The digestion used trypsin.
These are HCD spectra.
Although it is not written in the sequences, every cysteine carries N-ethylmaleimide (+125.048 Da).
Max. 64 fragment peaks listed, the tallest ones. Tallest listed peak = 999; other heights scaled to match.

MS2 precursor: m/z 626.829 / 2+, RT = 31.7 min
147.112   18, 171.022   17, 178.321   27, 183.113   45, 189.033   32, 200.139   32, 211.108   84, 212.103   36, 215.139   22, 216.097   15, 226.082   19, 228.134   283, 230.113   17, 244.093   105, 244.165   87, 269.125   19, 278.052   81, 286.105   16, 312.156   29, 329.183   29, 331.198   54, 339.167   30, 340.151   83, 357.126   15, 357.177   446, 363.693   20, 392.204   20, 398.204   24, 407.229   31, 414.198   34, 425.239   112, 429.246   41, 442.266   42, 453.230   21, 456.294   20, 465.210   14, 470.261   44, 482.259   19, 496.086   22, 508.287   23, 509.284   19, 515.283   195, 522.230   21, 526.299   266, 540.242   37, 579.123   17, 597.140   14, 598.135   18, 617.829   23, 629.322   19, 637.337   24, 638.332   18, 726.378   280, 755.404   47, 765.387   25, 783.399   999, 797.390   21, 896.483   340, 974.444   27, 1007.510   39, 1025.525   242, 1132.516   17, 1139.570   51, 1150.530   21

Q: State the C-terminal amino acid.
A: K, lysine.

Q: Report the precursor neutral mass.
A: 1251.643 Da [(m/z − 1.00728) × 2].

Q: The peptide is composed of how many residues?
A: It contains 12 residues.

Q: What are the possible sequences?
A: LNEIGPNPSSPK, 0.99

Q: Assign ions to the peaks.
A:
* 147.112 = y1
* 244.165 = y2
* 331.198 = y3
* 515.283 = y5
* 629.322 = y6
* 726.378 = y7
* 363.693 = y7 2+
* 783.399 = y8
* 392.204 = y8 2+
* 896.483 = y9
* 1025.525 = y10
* 1139.570 = y11
* 228.134 = b2
* 357.177 = b3
* 470.261 = b4
* 765.387 = y8-H2O
* 1007.510 = y10-H2O
* 211.108 = b2-NH3
* 339.167 = b3-H2O
* 340.151 = b3-NH3
* 453.230 = b4-NH3
* 200.139 = a2
* 329.183 = a3
* 442.266 = a4
* 617.829 = precursor-H2O 2+
* 212.103 = internal-PN
* 216.097 = internal-NE-CO
* 226.082 = internal-NE-H2O
* 244.093 = internal-NE
* 269.125 = internal-GPN
* 414.198 = internal-NEIG

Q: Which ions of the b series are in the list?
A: b2, b3 and b4.

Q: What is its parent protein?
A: FGENESH: predicted gene_6.509 protein (FGENESH: predicted gene_6.509, A0A0K3CKI8, Rhodotorula toruloides), residues 307 to 318; the same sequence is also encoded elsewhere (other genes: 2).

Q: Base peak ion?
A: The peak at m/z 783.399 is assigned to y8, which represents the last 8 residues (GPNPSSPK), charge 1+.